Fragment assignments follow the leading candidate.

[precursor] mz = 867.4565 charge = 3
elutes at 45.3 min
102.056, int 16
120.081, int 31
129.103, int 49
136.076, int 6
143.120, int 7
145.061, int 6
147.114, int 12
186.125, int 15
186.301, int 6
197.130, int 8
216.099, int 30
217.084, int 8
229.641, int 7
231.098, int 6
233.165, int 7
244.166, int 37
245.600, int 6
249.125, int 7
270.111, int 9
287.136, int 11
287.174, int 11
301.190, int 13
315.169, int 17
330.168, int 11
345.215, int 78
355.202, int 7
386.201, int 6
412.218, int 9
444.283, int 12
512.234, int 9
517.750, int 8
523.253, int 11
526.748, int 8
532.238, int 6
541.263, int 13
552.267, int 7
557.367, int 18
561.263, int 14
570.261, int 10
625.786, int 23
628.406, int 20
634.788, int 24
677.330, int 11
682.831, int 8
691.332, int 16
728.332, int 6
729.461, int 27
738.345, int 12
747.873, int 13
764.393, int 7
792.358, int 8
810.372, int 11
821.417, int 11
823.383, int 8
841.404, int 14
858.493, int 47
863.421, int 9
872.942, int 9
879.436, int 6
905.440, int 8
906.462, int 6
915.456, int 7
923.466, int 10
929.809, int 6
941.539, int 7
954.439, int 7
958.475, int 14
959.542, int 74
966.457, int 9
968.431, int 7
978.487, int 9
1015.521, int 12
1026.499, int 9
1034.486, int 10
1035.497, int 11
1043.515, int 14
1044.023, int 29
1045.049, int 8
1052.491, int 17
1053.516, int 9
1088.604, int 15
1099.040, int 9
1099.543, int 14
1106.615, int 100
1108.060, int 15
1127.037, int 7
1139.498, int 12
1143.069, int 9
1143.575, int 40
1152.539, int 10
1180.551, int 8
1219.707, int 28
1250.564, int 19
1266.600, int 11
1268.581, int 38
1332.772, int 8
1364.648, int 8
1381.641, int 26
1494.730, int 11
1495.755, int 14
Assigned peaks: 102.06 = a1 | 120.08 = imm F | 129.10 = y1-H2O | 147.11 = y1 | 186.13 = internal GK | 217.08 = internal ES | 231.10 = internal TE | 244.17 = y2 | 249.13 = internal FT | 270.11 = internal PGD | 287.17 = a3 | 315.17 = b3 | 330.17 = internal LES | 345.22 = y3 | 355.20 = internal KPE | 412.22 = b4 | 444.28 = y4 | 512.23 = internal PGDLE | 517.75 = b10-H2O^2 | 523.25 = b5-H2O | 526.75 = b10^2 | 541.26 = b5 | 557.37 = y5 | 561.26 = b11-H2O^2 | 570.26 = b11^2 | 625.79 = b12-H2O^2 | 628.41 = y6 | 634.79 = b12^2 | 677.33 = b7-H2O | 691.33 = b13^2 | 729.46 = y7 | 747.87 = b14^2 | 792.36 = b8-H2O | 810.37 = b8 | 821.42 = b15^2 | 858.49 = y8 | 863.42 = b16-NH3^2 | 905.44 = b9-H2O | 941.54 = y9-H2O | 959.54 = y9 | 1034.49 = b10-H2O | 1035.50 = b10-H2O 13C | 1052.49 = b10 | 1088.60 = y10-H2O | 1106.62 = y10 | 1143.58 = y21^2 | 1219.71 = y11 | 1250.56 = b12-H2O | 1268.58 = b12 | 1332.77 = y12 | 1364.65 = b13-NH3 | 1381.64 = b13 | 1494.73 = b14
Suggested sequence: EGKPEPGDLESELLFTETALVTPK (99%)
Modified residues: none; Molecular formula: C116H186N26O41; Calculated mass: 2599.3269 Da; Precursor mass error: +8.0 ppm; Intensity explained: 70%; Bond coverage: 18 of 23; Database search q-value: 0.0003; From protein: Adenylyl-sulfate reductase subunit beta (aprB, A0A4P6HNY9); Residues: 116-139; Neutral mass: 2599.348 Da; Termini: one end was not made by the enzyme; Residues the ladder does not order: E1-K3, P6-D8, L9-E10

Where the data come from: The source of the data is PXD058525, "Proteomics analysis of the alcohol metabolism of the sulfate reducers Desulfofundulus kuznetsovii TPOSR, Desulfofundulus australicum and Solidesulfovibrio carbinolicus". The sample: material: cells; genotype: wild type; treatment: electron donor: methanol; dose: 20 mM; medium: sulfate basal medium with cobalt and vitamin B12; time: mid-exponential phase. Protease used: trypsin. Spectra were acquired by HCD fragmentation; the instrument was Orbitrap Exploris 480.